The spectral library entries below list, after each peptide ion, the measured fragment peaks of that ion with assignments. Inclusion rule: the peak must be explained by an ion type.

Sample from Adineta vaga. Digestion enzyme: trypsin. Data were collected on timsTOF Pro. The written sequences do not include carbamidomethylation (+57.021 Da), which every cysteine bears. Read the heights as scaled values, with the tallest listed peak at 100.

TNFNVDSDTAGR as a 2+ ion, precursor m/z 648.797
216.099	4	b2
361.188	6	FNV internal
363.166	7	b3
449.216	5	a4
460.186	9	b4-NH3
477.210	9	b4
519.253	10	y5
541.249	9	y10²⁺
559.249	4	b5-NH3
576.279	16	b5
606.286	37	y6
639.785	7	precursor-H2O²⁺
640.282	23	precursor-NH3²⁺
721.311	100	y7
820.380	49	y8
917.397	4	y9-NH3
934.423	52	y9
1081.490	30	y10
Posterior probability: 99%